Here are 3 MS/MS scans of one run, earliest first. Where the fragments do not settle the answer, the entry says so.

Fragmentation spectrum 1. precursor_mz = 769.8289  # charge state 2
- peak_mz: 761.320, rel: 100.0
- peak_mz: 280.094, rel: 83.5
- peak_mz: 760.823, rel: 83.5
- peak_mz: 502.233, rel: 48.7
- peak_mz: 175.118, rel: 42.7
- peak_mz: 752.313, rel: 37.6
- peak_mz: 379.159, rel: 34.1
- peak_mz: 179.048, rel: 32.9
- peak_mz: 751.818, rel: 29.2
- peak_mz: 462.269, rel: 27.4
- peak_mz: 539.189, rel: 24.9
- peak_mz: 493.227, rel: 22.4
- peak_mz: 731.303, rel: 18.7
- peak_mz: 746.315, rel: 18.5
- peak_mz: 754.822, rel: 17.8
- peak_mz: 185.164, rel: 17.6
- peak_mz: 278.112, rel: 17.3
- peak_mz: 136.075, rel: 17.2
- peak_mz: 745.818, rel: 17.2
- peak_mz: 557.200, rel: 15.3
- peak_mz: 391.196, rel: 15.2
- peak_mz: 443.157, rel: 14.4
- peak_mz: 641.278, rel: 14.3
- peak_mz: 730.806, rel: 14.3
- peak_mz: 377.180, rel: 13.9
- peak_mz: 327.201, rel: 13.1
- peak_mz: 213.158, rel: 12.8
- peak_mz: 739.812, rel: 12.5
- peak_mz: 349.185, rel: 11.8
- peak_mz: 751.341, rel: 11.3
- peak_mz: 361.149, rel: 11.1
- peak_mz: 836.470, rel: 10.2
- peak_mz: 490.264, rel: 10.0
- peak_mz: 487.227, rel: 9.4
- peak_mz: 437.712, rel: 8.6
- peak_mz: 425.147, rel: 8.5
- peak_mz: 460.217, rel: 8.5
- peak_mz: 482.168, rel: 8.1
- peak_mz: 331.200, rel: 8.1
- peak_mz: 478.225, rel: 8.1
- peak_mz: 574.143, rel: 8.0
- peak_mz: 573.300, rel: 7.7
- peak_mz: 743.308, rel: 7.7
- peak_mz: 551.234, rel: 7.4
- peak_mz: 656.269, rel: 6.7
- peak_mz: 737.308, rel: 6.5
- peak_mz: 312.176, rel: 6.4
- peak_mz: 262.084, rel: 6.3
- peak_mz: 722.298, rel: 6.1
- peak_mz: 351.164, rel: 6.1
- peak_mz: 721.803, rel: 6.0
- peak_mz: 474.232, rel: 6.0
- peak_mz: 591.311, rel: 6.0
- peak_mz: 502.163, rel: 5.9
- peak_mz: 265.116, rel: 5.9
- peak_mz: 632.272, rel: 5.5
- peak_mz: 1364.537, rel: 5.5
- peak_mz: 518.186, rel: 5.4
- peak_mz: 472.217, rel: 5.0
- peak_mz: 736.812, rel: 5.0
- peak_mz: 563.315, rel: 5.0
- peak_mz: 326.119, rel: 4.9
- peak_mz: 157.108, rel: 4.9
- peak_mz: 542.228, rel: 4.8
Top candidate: QEYDEAGPSIVHR, carrying a calcium ion in place of two protons (+37.947 Da) at an undetermined site
Confidence in the match: 30%
Identified fragments:
Y immonium	136.075
y1-18	157.108
y1	175.118
y2	312.176
y10-17^2	551.234
b4	574.143
y11-18^2	632.272
y11^2	641.278
prec-18^2	760.823
prec-17^2	761.320
y8	836.470
b12	1364.537

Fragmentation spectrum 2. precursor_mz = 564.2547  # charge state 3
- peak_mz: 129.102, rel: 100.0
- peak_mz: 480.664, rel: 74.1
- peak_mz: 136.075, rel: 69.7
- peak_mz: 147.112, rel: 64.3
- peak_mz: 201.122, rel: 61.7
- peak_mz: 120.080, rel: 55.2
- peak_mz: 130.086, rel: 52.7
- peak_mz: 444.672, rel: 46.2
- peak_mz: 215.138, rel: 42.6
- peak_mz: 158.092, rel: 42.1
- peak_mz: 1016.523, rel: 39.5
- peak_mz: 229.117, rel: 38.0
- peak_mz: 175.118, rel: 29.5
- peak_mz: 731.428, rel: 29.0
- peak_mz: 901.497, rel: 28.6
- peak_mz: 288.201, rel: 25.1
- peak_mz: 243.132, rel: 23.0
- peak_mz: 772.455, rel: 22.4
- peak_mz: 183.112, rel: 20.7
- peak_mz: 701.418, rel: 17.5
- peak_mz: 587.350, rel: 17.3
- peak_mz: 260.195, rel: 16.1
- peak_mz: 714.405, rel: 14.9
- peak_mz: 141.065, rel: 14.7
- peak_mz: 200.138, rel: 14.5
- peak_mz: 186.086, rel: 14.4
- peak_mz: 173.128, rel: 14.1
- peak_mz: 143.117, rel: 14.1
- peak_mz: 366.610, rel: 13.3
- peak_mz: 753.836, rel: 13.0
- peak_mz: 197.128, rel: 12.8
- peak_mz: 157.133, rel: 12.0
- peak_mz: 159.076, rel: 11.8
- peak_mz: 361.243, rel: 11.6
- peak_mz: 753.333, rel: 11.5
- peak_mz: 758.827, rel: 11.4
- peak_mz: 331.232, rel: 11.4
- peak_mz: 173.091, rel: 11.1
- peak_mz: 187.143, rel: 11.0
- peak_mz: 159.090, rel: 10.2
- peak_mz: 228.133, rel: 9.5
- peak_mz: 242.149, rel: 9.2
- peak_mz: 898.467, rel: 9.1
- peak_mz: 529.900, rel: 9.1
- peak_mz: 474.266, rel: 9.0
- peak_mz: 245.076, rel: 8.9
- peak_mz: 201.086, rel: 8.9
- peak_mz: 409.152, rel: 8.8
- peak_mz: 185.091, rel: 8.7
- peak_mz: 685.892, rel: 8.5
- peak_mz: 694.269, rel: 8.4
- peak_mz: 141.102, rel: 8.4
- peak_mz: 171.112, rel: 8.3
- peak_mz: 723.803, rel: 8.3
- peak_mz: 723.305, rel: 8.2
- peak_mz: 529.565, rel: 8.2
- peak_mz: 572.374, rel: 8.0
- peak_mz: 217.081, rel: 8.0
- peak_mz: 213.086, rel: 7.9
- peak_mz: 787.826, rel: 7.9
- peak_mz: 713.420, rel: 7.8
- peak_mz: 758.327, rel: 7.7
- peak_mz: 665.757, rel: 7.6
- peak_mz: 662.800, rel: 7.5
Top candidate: NAYEESLDQLETLK, carrying a potassium ion in place of a proton (+37.956 Da) at an undetermined site
Confidence in the match: 40%
Identified fragments:
y1-18	129.102
y1-17	130.086
Y immonium	136.075
y1	147.112
a2	158.092
b2	186.086
y2	260.195
y3	361.243
y11-18^2	662.800
y6-18	713.420
y6-17	714.405
y6	731.428
y12^2	753.333
y12^2 M+1	753.836

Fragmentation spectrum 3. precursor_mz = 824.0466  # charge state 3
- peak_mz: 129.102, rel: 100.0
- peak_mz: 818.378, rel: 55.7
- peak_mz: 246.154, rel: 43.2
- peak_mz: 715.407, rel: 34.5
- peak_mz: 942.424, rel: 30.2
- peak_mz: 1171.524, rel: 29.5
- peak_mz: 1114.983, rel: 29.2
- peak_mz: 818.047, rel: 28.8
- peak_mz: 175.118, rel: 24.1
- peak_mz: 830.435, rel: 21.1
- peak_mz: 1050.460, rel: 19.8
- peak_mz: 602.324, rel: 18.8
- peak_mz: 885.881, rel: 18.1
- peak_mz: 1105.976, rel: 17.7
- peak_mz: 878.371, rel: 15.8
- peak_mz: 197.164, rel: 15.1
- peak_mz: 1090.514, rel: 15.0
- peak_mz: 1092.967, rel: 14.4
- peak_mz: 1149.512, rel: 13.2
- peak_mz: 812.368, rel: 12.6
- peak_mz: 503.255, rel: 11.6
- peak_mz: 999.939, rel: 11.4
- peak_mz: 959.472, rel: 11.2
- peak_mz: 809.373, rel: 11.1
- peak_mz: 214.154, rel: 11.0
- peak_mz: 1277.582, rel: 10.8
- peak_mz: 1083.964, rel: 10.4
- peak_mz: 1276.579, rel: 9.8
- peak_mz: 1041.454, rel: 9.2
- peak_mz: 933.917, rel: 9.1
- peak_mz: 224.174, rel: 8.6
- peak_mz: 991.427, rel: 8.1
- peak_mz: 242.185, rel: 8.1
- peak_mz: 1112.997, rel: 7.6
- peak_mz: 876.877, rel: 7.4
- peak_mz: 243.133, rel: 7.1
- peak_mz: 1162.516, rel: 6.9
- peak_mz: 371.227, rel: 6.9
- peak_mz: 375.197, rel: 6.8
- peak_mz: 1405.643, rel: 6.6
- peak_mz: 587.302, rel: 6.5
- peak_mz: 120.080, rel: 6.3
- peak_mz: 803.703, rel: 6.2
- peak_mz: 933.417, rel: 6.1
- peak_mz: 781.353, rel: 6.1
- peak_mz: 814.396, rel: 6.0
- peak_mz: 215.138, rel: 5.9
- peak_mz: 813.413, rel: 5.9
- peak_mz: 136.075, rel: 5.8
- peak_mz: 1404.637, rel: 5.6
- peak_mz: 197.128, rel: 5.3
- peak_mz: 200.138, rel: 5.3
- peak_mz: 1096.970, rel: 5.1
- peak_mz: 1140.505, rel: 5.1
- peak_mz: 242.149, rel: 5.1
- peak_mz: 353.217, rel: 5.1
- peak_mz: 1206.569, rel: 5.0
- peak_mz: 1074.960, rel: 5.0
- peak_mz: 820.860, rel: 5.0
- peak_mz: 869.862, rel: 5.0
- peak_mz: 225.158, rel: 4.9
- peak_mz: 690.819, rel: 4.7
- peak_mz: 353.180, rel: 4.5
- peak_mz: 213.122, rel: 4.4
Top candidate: unknown

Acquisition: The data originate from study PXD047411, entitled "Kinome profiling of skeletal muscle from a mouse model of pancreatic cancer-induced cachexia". This one is from Mus musculus. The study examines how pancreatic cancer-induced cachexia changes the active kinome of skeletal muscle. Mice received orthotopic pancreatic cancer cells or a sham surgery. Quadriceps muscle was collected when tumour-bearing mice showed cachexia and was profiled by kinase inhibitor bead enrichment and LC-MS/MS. Sample details: strain: C57BL/6J; material: quadriceps muscle; extract: multiplexed kinase inhibitor bead enrichment. Digestion: trypsin. Mass spectrometer Q Exactive HF, fragmentation HCD.